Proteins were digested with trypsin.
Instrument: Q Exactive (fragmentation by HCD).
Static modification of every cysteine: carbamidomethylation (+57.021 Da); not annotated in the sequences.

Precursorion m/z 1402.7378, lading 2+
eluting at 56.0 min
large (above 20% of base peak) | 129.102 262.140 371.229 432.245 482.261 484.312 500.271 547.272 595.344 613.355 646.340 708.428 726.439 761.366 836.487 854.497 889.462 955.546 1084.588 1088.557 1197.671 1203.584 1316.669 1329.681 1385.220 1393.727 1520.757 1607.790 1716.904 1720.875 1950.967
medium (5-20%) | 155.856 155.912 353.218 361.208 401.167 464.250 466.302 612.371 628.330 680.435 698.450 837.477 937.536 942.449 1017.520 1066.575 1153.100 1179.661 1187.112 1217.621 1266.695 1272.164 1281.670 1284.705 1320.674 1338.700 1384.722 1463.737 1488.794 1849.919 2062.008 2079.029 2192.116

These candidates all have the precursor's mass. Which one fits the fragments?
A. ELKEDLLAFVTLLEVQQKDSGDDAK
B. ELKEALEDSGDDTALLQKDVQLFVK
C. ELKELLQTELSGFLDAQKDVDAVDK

Answer: C
The counts of b and y ions that match are 6 for A, 6 for B and 36 for C.

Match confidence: near certain
Fragment annotation: y1-18 at 129.10; y2 at 262.14; b3-18 at 353.22; y3 at 361.21; b3 at 371.23; int. DVDA at 401.17; y4 at 432.25; b4-18 at 482.26; int. LKEL at 484.31; b4 at 500.27; y5 at 547.27; b5-18 at 595.34; b5 at 613.36; y6-18 at 628.33; y6 at 646.34; b6-18 at 708.43; b6 at 726.44; y7 at 761.37; b7-18 at 836.49; b7-17 at 837.48; b7 at 854.50; y8 at 889.46; b8-18 at 937.54; b8 at 955.55; y9 at 1017.52; b9-18 at 1066.58; b9 at 1084.59; y10 at 1088.56; y21(2+) at 1153.10; b10-18 at 1179.66; b21(2+) at 1187.11; b10 at 1197.67; y11 at 1203.58; y22(2+) at 1217.62; b11-18 at 1266.70; b23(2+) at 1272.16; y23(2+) at 1281.67; b11 at 1284.71; y12 at 1316.67; b24-18(2+) at 1320.67; b24(2+) at 1329.68; parent-18(2+) at 1393.73; y13 at 1463.74; b13 at 1488.79; y14 at 1520.76; y15 at 1607.79; b15 at 1716.90; y16 at 1720.88; y17 at 1849.92; y18 at 1950.97; y19-17 at 2062.01; y19 at 2079.03; y20 at 2192.12